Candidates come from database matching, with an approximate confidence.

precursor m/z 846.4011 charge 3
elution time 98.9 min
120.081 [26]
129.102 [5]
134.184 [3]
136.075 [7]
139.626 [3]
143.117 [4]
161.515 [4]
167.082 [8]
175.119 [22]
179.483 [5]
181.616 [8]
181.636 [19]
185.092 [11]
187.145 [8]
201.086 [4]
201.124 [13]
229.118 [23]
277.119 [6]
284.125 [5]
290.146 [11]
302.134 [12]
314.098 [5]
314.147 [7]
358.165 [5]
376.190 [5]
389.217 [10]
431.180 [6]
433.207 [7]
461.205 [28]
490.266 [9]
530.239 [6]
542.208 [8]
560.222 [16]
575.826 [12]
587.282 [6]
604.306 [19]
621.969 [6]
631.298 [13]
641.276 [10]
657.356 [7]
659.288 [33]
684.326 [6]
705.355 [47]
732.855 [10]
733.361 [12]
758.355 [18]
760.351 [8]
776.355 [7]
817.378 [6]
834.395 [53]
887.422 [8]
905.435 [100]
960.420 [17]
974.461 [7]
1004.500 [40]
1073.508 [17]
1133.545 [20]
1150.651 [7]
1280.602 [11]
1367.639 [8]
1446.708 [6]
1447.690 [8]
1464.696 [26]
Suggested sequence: VEESDVVSDLPSFEVAETNTVDR (prob. 0.99)
Precursor mass error: -0.1 ppm
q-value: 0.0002
Peak labels:
* 120.081 = immonium F
* 167.082 = int. PS-H2O
* 175.119 = y1
* 185.092 = int. PS
* 201.086 = int. AE
* 201.124 = a2
* 229.118 = b2
* 277.119 = int. FE
* 284.125 = int. SDV-H2O
* 290.146 = y2
* 302.134 = int. SDV
* 358.165 = b3
* 376.190 = int. FEV
* 389.217 = y3
* 431.180 = int. ESDV
* 461.205 = int. PSFE
* 490.266 = y4
* 542.208 = b5-H2O
* 560.222 = b5
* 587.282 = y5-NH3
* 604.306 = y5
* 631.298 = a6
* 641.276 = b6-H2O
* 659.288 = b6
* 684.326 = y12++
* 705.355 = y6
* 732.855 = y13++
* 733.361 = y13++ iso1
* 758.355 = b7
* 817.378 = y7-NH3
* 834.395 = y7
* 887.422 = y8-H2O
* 905.435 = y8
* 960.420 = b9
* 1004.500 = y9
* 1073.508 = b10
* 1133.545 = y10
* 1280.602 = y11
* 1367.639 = y12
* 1447.690 = y13-NH3
* 1464.696 = y13

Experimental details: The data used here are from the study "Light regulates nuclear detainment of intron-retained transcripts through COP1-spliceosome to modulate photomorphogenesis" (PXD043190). The sample is from Arabidopsis thaliana. Sample conditions: genotype: DCS3 overexpression (HA tag); treatment: immunoprecipitation bait DCS3 (HA tag). Enzyme used for proteolysis: trypsin. Note that the data were acquired on Orbitrap Fusion with HCD fragmentation.